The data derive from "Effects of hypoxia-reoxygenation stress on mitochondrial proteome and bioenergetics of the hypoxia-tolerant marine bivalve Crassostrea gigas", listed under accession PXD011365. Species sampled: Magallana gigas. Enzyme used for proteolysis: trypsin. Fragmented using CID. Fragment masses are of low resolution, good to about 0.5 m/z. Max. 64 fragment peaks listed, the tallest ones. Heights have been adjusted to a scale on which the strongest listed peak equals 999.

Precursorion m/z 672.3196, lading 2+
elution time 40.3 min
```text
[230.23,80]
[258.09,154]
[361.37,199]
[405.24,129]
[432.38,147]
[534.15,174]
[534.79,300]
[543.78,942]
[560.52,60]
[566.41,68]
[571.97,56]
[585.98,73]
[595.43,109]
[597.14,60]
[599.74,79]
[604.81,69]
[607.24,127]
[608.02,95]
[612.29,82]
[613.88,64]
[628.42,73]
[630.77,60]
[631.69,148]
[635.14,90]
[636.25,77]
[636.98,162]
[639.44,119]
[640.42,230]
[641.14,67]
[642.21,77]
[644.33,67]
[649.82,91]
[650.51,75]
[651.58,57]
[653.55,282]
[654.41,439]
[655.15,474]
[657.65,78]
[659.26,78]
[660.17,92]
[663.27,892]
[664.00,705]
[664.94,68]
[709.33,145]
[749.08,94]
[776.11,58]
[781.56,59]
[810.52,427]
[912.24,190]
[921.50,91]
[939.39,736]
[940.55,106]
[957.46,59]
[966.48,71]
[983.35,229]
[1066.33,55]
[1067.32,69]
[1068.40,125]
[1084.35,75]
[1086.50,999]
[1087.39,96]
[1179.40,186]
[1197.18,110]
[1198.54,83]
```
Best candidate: AWM(ox)ETNYATIK
Conf.: 99%
Close rivals: none in contention
Formula: C60H90N14O19S
Precursor mass error: +1.4 ppm
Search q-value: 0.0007
Precursor neutral mass: 1342.625 Da
Peaks accounted for: 361.37 -> y3 | 432.38 -> y4 | 595.43 -> y5 | 709.33 -> y6 | 810.52 -> y7 | 939.39 -> y8 | 1086.50 -> y9 | 543.78 -> y9^2+ | 636.98 -> y10^2+ | 258.09 -> b2 | 405.24 -> b3 | 534.15 -> b4 | 635.14 -> b5 | 749.08 -> b6 | 912.24 -> b7 | 983.35 -> b8 | 1084.35 -> b9 | 921.50 -> y8-H2O | 1068.40 -> y9-H2O | 966.48 -> b8-NH3 | 1066.33 -> b9-H2O | 1067.32 -> b9-NH3 | 1179.40 -> b10-H2O | 230.23 -> a2 | 607.24 -> a5 | 663.27 -> precursor-H2O^2+ | 940.55 -> y8 13C | 1087.39 -> y9 13C